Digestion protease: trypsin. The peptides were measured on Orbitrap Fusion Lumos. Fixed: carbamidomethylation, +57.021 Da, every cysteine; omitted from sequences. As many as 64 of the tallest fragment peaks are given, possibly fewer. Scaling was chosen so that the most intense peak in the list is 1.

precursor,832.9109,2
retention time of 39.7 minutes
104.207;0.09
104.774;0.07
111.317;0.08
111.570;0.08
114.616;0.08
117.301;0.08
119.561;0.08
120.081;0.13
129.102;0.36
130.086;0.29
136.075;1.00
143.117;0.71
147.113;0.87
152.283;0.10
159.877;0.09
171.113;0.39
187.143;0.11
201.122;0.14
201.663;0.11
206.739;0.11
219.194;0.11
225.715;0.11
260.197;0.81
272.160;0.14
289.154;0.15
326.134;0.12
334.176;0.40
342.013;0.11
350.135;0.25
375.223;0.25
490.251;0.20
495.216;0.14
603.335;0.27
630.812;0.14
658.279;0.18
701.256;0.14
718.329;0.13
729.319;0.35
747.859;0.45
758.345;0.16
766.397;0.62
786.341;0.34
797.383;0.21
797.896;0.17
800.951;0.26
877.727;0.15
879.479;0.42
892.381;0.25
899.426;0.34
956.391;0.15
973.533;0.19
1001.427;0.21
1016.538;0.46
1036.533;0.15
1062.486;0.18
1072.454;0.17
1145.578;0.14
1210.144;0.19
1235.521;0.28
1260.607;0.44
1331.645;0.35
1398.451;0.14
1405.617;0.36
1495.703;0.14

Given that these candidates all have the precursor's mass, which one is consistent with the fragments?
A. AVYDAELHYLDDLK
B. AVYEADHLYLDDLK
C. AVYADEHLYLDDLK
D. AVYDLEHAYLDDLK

C

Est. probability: 0.99
Annotation: [(136.075, "imm Y"), (147.113, "y1"), (260.197, "y2"), (143.117, "a2"), (766.397, "y6"), (1016.538, "y8"), (747.859, "y12(2+)"), (1260.607, "y10"), (879.479, "y7"), (334.176, "b3"), (171.113, "b2"), (1405.617, "b12"), (129.102, "y1-18"), (1331.645, "y11"), (786.341, "b7"), (899.426, "b8"), (130.086, "y1-17"), (603.335, "y5"), (375.223, "y3"), (350.135, "YAD internal"), (490.251, "y4"), (1062.486, "b9"), (758.345, "a7"), (495.216, "DEHL internal"), (630.812, "y10(2+)"), (1145.578, "y9")]